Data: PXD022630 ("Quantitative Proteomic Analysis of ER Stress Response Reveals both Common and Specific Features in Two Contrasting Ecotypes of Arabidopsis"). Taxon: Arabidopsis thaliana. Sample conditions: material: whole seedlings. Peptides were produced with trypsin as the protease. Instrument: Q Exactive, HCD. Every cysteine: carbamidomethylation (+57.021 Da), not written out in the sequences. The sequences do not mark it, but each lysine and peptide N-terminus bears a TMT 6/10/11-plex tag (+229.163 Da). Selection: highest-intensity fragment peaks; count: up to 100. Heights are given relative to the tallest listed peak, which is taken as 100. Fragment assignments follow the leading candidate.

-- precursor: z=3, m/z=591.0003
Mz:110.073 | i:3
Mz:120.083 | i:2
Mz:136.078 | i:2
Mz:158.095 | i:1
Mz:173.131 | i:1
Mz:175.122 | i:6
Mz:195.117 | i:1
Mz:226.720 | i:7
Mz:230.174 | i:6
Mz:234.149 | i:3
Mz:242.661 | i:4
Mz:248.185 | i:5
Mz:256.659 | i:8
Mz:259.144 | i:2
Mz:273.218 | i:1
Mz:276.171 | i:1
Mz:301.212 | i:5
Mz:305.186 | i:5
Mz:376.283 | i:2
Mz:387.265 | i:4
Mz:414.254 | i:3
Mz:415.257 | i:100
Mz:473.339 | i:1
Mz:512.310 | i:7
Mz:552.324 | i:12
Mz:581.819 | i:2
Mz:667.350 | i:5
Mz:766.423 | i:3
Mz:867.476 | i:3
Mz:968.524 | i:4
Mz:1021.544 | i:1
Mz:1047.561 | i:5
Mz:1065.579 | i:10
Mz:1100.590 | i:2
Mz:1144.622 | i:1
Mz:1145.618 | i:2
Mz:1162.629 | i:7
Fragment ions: {"y_1": 175.12, "y_2": 276.17, "y_4": 552.32, "y_5": 667.35, "y_6": 766.42, "y_7": 867.48, "y_8": 968.52, "y_9": 1065.58, "y_10": 1162.63, "y_10 2+": 581.82, "b_1": 301.21, "b_2": 415.26, "b_3": 512.31, "y_1-NH3": 158.10, "y_2-NH3": 259.14, "y_9-H2O": 1047.56, "y_10-H2O": 1144.62, "a_1": 273.22, "a_2": 387.27, "internal-PP": 195.12, "immonium Y": 136.08, "tag ion": 230.17, "y_10-H2O 13C": 1145.62}
Top candidate: ANPPPPTTVDYITR, 99%
Calculated mass: 1769.9515 Da
Error: +15.6 ppm
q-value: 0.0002
Stretches of unproven order: Y11-I12